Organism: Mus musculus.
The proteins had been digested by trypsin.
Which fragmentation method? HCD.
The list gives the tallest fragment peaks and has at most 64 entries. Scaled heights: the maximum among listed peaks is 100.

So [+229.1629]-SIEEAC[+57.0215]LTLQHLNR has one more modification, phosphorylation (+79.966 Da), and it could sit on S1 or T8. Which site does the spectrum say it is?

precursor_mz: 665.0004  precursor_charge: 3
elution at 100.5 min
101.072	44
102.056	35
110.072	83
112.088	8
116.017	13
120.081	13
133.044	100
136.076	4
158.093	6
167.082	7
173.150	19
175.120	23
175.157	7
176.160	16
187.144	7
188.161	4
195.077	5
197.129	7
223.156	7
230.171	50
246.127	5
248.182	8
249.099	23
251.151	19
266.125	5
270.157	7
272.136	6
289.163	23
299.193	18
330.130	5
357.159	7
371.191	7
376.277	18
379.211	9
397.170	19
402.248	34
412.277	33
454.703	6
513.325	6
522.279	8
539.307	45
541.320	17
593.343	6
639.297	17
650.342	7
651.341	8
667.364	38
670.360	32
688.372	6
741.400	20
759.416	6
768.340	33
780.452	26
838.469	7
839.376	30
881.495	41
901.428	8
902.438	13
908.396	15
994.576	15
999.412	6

The modified residue is S1: [+229.1629]-S[+79.9663]IEEAC[+57.0215]LTLQHLNR. What is seen for b_4 at 768.340, b_5 at 839.376 and y_7 at 881.495 fits S1 and does not fit T8.

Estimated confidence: confident, 99%
Assigned peaks: {"y_1 +R": 175.120, "y_2 +N": 289.163, "y_3 +L": 402.248, "y_4 +H": 539.307, "y_4++": 270.157, "y_5 +Q": 667.364, "y_6 +L": 780.452, "y_7 +T": 881.495, "y_8 +L": 994.576, "b_1 +[+229.1629]-S[+79.9663]": 397.170, "b_3 +IE": 639.297, "b_4 +E": 768.340, "b_5 +A": 839.376, "b_6 +C[+57.0215]": 999.412, "y_1-NH3": 158.093, "y_2-NH3": 272.136, "y_4-NH3": 522.279, "y_5-NH3": 650.342, "b_2-H3PO4": 412.277, "b_3-H3PO4": 541.320, "b_4-H3PO4": 670.360, "b_5-H3PO4": 741.400, "b_6-H3PO4": 901.428, "int HL-CO": 223.156, "int HL": 251.151, "int QH": 266.125, "int EEA": 330.130, "int LQH": 379.211, "Q immonium": 101.072, "E immonium": 102.056, "H immonium": 110.072, "R-NH3 immonium": 112.088, "C(cam) immonium": 133.044, "intact tag": 230.171}